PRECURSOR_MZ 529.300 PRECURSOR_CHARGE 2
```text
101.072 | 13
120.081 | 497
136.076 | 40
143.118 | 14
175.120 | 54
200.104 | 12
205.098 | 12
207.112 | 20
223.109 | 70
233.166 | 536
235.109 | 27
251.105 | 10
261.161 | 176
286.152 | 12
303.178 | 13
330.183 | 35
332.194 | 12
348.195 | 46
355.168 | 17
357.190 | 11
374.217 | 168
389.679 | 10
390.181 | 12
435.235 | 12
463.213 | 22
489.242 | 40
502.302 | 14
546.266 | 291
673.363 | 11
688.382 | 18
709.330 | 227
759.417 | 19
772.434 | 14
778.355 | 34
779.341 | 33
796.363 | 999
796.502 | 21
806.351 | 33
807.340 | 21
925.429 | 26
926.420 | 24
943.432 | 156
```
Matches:
1. VAQAWGIGQK [likely, 75%]
2. something else [unlikely, 25%]
Measured neutral mass: 1056.585 Da
Explained peaks: 759.417 y7, 688.382 y6, 502.302 y5, 143.118 a2, 101.072 imm. Q, 332.194 y3
Likely also present: LFSYGDAQR, charge 2, m/z 528.76; its peaks: 175.120 y1, 261.161 b2, 303.178 y2, 348.195 b3, 374.217 y3, 489.242 y4, 546.266 y5, 709.330 y6, 796.363 y7, 943.432 y8

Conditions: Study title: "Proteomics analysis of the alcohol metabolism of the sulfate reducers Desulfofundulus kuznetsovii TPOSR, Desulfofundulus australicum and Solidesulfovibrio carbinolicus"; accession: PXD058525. Recorded for this sample: material: cells; genotype: wild type; treatment: electron donor: methanol; dose: 20 mM; medium: sulfate basal medium with cobalt and vitamin B12; time: mid-exponential phase. Protease for the digest: trypsin. Peptides were fragmented with HCD and the spectra were recorded on Orbitrap Exploris 480.